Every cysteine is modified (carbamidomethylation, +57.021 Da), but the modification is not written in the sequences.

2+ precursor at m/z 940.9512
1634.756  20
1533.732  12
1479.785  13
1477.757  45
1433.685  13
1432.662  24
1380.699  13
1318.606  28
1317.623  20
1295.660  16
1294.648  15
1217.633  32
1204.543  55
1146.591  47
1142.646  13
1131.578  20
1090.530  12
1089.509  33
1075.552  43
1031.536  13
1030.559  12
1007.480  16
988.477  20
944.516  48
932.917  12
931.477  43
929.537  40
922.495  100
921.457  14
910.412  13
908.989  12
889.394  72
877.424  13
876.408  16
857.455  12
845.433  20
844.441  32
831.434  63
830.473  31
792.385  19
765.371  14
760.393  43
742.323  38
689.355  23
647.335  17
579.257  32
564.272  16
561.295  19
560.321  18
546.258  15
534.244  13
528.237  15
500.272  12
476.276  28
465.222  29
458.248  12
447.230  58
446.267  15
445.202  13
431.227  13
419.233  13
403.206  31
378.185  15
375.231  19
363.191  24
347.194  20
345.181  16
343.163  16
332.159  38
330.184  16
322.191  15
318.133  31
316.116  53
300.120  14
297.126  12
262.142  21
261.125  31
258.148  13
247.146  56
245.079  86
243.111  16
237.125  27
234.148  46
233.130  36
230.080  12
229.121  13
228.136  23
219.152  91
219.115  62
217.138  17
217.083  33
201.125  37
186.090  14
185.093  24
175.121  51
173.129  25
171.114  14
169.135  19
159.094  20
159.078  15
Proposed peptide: FVTTDIDTVFYNSCAK, probability 0.90
PTMs: only the fixed ones
Chemical formula: C84H125N19O28S
Share of listed intensity explained: 25%
Measured neutral mass: 1879.888 Da
Order not shown by the fragments: F1-V2, C14-K16
Marked peaks: 201.125 [y_2-NH3]; 219.152 [a_2]; 247.146 [b_2]; 300.120 [internal-TTD-H2O]; 318.133 [internal-TTD]; 330.184 [b_3-H2O]; 378.185 [y_3]; 431.227 [b_4-H2O]; 465.222 [y_4]; 546.258 [b_5-H2O]; 564.272 [b_5]; 579.257 [y_5]; 742.323 [y_6]; 792.385 [b_7]; 889.394 [y_7]; 988.477 [y_8]; 1089.509 [y_9]; 1204.543 [y_10]; 1317.623 [y_11]; 1432.662 [y_12]; 1634.756 [y_14]

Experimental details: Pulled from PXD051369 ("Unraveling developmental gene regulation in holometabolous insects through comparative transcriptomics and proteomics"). Sampled organism(s): Bombyx mori. Protease for the digest: trypsin. Acquisition details: instrument Orbitrap Exploris 480, fragmentation HCD.